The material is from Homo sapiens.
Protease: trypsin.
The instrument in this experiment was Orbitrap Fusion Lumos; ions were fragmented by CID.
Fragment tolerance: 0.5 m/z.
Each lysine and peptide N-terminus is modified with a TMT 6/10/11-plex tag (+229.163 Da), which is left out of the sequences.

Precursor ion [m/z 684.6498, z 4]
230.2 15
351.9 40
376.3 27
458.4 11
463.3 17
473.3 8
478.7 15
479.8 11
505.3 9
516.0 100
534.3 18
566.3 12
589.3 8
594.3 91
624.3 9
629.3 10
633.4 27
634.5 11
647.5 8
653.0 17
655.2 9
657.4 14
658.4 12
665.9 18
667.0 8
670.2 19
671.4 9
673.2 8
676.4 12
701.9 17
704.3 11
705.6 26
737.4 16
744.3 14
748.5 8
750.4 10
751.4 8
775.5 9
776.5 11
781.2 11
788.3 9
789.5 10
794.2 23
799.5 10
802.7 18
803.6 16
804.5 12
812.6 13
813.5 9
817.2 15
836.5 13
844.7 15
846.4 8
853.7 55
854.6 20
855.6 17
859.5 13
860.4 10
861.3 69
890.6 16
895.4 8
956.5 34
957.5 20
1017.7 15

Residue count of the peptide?
Its length is 17 residues.

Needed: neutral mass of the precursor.
Neutral mass = 4 × (m/z − 1.00728) = 2734.570 Da.

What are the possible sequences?
KDVNDTGSFKPPEVASK - 99%

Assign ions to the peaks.
b2++ (351.9) | y1+ (376.3) | b4++ (458.4) | y2+ (463.3) | y7++ (478.7) | b5++ (516.0) | y3+ (534.3) | b6++ (566.3) | b10+++ (594.3) | y4+ (633.4) | y4+ 13C (634.5) | y8++ (657.4) | y12++ (853.7) | y6+ (859.5) | y6+ 13C (860.4) | b10++ (890.6) | y7+ (956.5) | y7+ 13C (957.5) | y15++ (1017.7)

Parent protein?
Tight junction protein 1 (TJP1, Q07157), residues 1283 to 1299.

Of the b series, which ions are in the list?
b2, b4, b5, b6 and b10.